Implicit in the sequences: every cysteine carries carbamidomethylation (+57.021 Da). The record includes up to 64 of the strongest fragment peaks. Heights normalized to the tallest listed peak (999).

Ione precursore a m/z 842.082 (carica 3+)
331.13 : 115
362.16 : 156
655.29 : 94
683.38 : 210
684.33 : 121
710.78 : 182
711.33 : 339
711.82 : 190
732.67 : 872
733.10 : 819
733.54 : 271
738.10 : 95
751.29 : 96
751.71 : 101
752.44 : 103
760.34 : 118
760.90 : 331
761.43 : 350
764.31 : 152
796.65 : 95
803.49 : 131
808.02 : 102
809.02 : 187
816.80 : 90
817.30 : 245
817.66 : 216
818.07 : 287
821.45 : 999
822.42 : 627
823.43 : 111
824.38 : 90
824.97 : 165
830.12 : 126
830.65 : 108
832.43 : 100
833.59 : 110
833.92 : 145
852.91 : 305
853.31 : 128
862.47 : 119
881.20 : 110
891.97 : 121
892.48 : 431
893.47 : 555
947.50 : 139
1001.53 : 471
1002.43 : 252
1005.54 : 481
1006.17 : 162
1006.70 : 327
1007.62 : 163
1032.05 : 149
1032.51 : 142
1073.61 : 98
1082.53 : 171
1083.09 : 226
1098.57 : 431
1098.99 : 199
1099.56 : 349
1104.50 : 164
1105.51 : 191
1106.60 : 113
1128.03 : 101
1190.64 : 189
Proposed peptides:
#1 YRPSQETPISNFVLAGDWTSQK	probable, 90%
Formula: C113H170N30O36; Calculated mass: 2523.2394 Da; Bonds covered: 9 of 21; Measured neutral mass: 2523.224 Da; Residues the ladder does not order: Y1-E6, P8-S10, N11-F12, D17-T19, S20-K22
Marked peaks:
331.13 : 115 = ?
362.16 : 156 = y3
655.29 : 94 = ?
683.38 : 210 = y12++
684.33 : 121 = ?
710.78 : 182 = ?
711.33 : 339 = b12++
711.82 : 190 = ?
732.67 : 872 = ?
733.10 : 819 = ?
733.54 : 271 = ?
738.10 : 95 = ?
751.29 : 96 = ?
751.71 : 101 = ?
752.44 : 103 = ?
760.34 : 118 = b13++
760.90 : 331 = ?
761.43 : 350 = b6
764.31 : 152 = y6
796.65 : 95 = ?
803.49 : 131 = ?
808.02 : 102 = b14-H2O++
809.02 : 187 = ?
816.80 : 90 = ?
817.30 : 245 = b14++
817.66 : 216 = ?
818.07 : 287 = ?
821.45 : 999 = y7
822.42 : 627 = y7 M+1
823.43 : 111 = ?
824.38 : 90 = ?
824.97 : 165 = ?
830.12 : 126 = ?
830.65 : 108 = ?
832.43 : 100 = ?
833.59 : 110 = ?
833.92 : 145 = ?
852.91 : 305 = b15++
853.31 : 128 = ?
862.47 : 119 = b7
881.20 : 110 = b16++
891.97 : 121 = ?
892.48 : 431 = y8
893.47 : 555 = ?
947.50 : 139 = ?
1001.53 : 471 = ?
1002.43 : 252 = ?
1005.54 : 481 = y9
1006.17 : 162 = ?
1006.70 : 327 = ?
1007.62 : 163 = ?
1032.05 : 149 = ?
1032.51 : 142 = ?
1073.61 : 98 = ?
1082.53 : 171 = ?
1083.09 : 226 = ?
1098.57 : 431 = ?
1098.99 : 199 = ?
1099.56 : 349 = ?
1104.50 : 164 = y10
1105.51 : 191 = ?
1106.60 : 113 = ?
1128.03 : 101 = ?
1190.64 : 189 = ?

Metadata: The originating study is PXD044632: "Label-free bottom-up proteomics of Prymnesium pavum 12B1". Sample from Prymnesium parvum. Conditions of this sample: strain: 12B1; material: lyophilized cell pellet; extract: tryptic peptides (urea/SDS lysate). Protease: trypsin. Precursors were fragmented using CID; instrument: Orbitrap Fusion. Low-resolution MS/MS; allow 0.5 m/z on fragment masses.